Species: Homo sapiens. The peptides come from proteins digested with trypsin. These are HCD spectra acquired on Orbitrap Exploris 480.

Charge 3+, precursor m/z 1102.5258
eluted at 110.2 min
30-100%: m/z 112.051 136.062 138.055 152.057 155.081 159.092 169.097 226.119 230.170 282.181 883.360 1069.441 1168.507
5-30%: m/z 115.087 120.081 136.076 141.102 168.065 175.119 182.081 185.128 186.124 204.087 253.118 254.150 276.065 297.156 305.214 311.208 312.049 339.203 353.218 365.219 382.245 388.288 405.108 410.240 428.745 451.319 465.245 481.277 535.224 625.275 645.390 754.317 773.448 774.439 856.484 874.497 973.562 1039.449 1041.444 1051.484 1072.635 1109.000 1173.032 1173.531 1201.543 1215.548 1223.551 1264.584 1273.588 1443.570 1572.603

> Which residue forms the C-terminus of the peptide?
It is tyrosine (Y).

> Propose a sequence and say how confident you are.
{"(+304.21)-C(+57.02)C(+57.02)EEWVC(+57.02)DEPK(+304.21)DQTVVGPALAAY": 0.99}

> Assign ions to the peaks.
y1 = 182.081, y2 = 253.118, b1 = 465.245, b2 = 625.275, b3 = 754.317, b4 = 883.360, b5 = 1069.441, b6 = 1168.507, b8 = 1443.570, b9 = 1572.603, b11++ = 1051.484, b12++ = 1109.000, b13++ = 1173.032, b14++ = 1223.551, a5 = 1041.444, internal-GPA = 226.119, internal-VGP = 254.150, internal-PAL = 282.181, internal-GPAL = 339.203, internal-VVGP = 353.218, internal-C(+57.02)DE = 405.108, internal-PK(+304.21)D = 645.390, internal-PK(+304.21)DQ = 773.448, internal-PK(+304.21)DQT = 874.497, internal-PK(+304.21)DQTV = 973.562, immonium Y = 136.076, immonium W = 159.092, tag ion = 305.214, b13++ iso1 = 1173.531

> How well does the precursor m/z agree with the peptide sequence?
From the calculated m/z, 1102.5306, an error of -4.4 ppm follows.

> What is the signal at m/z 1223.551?
The peak at m/z 1223.551 belongs to b14++, i.e. the first 14 residues (CCEEWVCDEPKDQT), charge 2+.

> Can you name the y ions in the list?
y1 and y2.